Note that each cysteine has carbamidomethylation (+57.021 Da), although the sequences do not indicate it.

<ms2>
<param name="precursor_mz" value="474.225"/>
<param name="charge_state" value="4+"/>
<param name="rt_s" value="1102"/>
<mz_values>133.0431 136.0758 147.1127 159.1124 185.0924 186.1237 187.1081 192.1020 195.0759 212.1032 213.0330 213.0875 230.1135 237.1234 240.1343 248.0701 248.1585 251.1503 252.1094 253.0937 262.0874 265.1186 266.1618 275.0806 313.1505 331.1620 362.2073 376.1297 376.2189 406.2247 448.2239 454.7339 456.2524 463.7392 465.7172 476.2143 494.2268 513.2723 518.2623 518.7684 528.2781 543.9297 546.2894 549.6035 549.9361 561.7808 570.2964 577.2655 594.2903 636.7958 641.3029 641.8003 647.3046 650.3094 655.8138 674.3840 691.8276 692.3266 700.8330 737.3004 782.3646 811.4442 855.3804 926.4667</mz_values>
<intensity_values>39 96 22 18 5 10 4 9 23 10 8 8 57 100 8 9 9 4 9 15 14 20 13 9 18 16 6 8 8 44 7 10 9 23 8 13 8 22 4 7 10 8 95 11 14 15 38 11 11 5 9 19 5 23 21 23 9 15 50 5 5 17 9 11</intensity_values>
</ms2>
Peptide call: TQTYTCNVN[+0.9840]HKPSNTK
Match confidence: 0.99
Other candidates: nothing close
Chemical formula: C78H124N24O29S
Theoretical neutral mass: 1892.8687 Da
Explained intensity: 80%
Bond coverage: 13 of 15
Protein: Immunoglobulin heavy constant gamma 3 (IGHG3, P01860)
Protein's organism: Homo sapiens
Order not shown by the fragments: T1-Q2, P12-S13
Peak labels: 133.04 is imm C(cam), 136.08 is imm Y, 147.11 is y(1), 185.09 is internal PS, 212.10 is b(2)-H2O, 213.09 is b(2)-NH3, 230.11 is b(2), 237.12 is internal TY-CO, 248.16 is y(2), 253.09 is internal N[+0.9840]H, 262.09 is internal TC, 265.12 is internal TY, 266.16 is internal HK, 275.08 is internal CN, 313.15 is b(3)-H2O, 331.16 is b(3), 362.21 is y(3), 376.13 is internal TCN, 406.22 is y(7)++, 454.73 is y(8)-H2O++, 463.74 is y(8)++, 476.21 is b(4)-H2O, 494.23 is b(4), 513.27 is y(9)++, 528.28 is y(5)-H2O, 546.29 is y(5), 561.78 is y(10)-NH3++, 570.30 is y(10)++, 577.27 is b(5)-H2O, 641.30 is y(11)-H2O++, 641.80 is y(11)-NH3++, 650.31 is y(11)++, 674.38 is y(6), 691.83 is y(12)-H2O++, 692.33 is y(12)-NH3++, 700.83 is y(12)++, 737.30 is b(6)-H2O, 782.36 is y(13)++, 811.44 is y(7), 926.47 is y(8)

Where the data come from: Sample species: Homo sapiens. Recorded for this sample: material: serum antibodies; clinical group: pemphigus; extract: desmoglein affinity column unbound fraction; method: LC-MS/MS, Q Exactive Plus. The fragmentation method was HCD.